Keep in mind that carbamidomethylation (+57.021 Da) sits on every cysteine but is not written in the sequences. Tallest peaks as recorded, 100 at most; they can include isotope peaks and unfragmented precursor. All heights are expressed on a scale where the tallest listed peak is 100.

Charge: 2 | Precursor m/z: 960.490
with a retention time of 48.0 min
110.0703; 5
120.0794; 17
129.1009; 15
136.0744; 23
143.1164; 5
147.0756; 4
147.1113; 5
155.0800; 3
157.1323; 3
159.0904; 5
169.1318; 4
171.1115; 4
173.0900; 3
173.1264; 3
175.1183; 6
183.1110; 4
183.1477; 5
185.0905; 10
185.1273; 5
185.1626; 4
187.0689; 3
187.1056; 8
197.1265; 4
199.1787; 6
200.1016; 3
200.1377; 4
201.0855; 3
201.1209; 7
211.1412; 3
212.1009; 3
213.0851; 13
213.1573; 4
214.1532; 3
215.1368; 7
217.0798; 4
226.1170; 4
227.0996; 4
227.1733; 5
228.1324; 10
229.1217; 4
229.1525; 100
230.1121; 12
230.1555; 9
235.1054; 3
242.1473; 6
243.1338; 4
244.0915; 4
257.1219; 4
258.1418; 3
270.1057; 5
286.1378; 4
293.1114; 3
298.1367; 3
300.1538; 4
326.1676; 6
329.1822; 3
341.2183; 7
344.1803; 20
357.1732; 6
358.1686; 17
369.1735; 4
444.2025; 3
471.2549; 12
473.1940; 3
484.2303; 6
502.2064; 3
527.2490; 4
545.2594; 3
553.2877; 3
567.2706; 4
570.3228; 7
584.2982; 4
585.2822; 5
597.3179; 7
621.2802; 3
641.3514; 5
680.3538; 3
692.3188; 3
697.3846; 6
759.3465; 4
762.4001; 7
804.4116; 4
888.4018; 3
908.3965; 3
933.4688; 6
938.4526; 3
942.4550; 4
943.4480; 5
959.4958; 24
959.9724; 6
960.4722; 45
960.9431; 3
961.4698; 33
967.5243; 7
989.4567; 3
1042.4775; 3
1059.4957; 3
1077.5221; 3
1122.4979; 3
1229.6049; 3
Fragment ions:
136.0744,immonium Y
211.1412,y2-H2O
212.1009,b2-H2O
213.0851,b2-NH3
229.1525,y2
230.1121,b2
230.1555,y2 isotope
242.1473,int. GLA
258.1418,int. SGL
300.1538,int. LAD
326.1676,y3-H2O
329.1822,int. SGLA
341.2183,int. QIV
344.1803,y3
357.1732,int. GLAD
358.1686,b3
471.2549,b4
553.2877,b5-NH3
570.3228,b5
641.3514,b6
804.4116,b7
933.4688,b8
960.4722,parent++
1059.4957,b10-H2O
1077.5221,b10
Likeliest peptide: TQQIVAYESGLADTVDPL [0.99]
Mods: none; Share of listed intensity explained: 45%; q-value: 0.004; Measured neutral mass: 1918.965 Da; Order not shown by the fragments: T1-Q2, S9-G10, L11-V15, P17-L18

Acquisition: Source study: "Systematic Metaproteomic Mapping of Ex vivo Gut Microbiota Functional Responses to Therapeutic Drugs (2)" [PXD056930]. Sample details: organism: human gut metagenome; material: feces (ex vivo cultured gut microbiota). The enzyme used for digestion was trypsin. Fragmentation by HCD; spectra measured on Orbitrap Exploris 480.